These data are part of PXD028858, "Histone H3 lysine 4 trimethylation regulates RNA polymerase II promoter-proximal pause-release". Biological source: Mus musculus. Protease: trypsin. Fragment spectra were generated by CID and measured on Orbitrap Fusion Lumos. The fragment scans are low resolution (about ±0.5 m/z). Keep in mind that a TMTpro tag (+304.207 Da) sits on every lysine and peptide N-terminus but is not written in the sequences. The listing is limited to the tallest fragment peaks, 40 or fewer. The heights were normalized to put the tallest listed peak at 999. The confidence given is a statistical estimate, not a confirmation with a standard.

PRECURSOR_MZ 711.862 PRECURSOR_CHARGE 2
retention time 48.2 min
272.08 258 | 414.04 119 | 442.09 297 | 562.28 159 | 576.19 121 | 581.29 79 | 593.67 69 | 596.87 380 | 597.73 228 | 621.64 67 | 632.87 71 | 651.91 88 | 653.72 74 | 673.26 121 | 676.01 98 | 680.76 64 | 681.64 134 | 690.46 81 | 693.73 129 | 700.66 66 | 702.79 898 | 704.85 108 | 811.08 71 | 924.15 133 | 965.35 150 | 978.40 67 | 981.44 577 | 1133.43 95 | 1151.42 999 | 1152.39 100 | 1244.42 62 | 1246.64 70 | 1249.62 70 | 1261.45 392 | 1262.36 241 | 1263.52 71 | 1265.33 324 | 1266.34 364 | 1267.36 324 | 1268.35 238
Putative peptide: HGNSHQGEPR
Probability correct: 99%
Competing matches: none found
Calculated monoisotopic mass: 1421.7085 Da | Explained intensity: 47% | Bonds covered: 4 of 9 | Observed mass: 1421.709 Da | Stretches of unproven order: N3-Q6, G7-E8, P9-R10
Identified fragments:
272.08 → y(2)
414.04 → a(1)
442.09 → b(1)
576.19 → b(8)^2
702.79 → prec-H2O^2
924.15 → y(8)
965.35 → b(6)
981.44 → y(9)
1133.43 → b(8)-H2O
1151.42 → b(8)
1152.39 → b(8) iso1